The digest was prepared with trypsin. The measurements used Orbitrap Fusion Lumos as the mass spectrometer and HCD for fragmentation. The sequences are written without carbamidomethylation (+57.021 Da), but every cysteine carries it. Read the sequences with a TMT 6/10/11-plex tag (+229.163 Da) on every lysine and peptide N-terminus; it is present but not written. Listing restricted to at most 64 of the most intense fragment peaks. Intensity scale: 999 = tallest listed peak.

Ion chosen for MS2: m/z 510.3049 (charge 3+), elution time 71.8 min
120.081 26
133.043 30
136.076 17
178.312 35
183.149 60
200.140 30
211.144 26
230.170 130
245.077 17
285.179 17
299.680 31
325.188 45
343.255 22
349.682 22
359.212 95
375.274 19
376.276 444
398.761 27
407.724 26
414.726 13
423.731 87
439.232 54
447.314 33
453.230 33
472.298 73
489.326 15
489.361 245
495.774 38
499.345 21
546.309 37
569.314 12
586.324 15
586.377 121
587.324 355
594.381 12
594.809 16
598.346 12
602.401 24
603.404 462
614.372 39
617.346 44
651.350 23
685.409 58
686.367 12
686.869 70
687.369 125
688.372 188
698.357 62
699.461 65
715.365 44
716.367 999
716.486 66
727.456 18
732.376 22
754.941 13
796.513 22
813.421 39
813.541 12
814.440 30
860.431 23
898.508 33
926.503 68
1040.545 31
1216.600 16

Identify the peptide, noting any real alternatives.
ELDEPLNLK
Confidence: 99%

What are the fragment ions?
[(183.149, "internal PL-CO"), (211.144, "internal PL"), (230.170, "tag ion"), (245.077, "internal DE"), (325.188, "internal PLN"), (359.212, "b1"), (376.276, "y1"), (398.761, "y5-NH3 2+"), (472.298, "b2"), (489.361, "y2"), (569.314, "b3-H2O"), (586.377, "y3-NH3"), (587.324, "b3"), (603.404, "y3"), (688.372, "a4"), (698.357, "b4-H2O"), (699.461, "y4-NH3"), (716.367, "b4"), (716.486, "y4"), (796.513, "y5-NH3"), (813.421, "b5"), (813.541, "y5"), (898.508, "a6"), (926.503, "b6"), (1040.545, "b7")]

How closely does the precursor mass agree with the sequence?
Error +1.0 ppm vs. calculated m/z 510.3044.

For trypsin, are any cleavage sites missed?
No.

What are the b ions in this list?
b1, b2, b3, b4, b5, b6 and b7.